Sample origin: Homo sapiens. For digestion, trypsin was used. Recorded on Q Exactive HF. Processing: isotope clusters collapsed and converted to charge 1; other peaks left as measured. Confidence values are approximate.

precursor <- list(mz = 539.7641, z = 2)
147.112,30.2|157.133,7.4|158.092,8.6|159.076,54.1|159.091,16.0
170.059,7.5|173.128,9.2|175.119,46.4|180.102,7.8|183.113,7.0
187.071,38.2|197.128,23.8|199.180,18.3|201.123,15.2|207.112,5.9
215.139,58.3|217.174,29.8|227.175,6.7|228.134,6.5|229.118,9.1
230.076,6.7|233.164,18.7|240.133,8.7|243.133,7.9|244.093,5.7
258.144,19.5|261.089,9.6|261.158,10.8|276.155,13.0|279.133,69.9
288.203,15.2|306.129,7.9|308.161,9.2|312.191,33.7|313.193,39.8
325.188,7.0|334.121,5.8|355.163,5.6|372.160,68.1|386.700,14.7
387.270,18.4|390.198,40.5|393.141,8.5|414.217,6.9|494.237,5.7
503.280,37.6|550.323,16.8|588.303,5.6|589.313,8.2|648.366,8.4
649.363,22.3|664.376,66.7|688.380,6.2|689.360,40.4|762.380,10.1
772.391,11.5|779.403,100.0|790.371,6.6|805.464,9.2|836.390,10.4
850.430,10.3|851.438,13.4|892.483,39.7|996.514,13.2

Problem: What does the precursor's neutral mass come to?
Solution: The neutral mass is 1077.514 Da, from (m/z − 1.00728) × 2.

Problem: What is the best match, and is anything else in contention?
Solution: ELM[+15.9949]WLNEK
P(correct): 99%

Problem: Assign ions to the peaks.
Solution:
- y1, 147.112
- imm(W), 159.091
- a2, 215.139
- b2, 243.133
- y2-H2O, 258.144
- y2, 276.155
- b3-H2O, 372.160
- y3, 390.198
- y4, 503.280
- y5, 689.360
- y6-CH4SO, 772.391
- y6, 836.390

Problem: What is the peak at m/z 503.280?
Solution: What appears at m/z 503.280 is y4, namely the last 4 residues (LNEK), charge 1+.

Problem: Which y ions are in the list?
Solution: y1, y2, y3, y4, y5 and y6.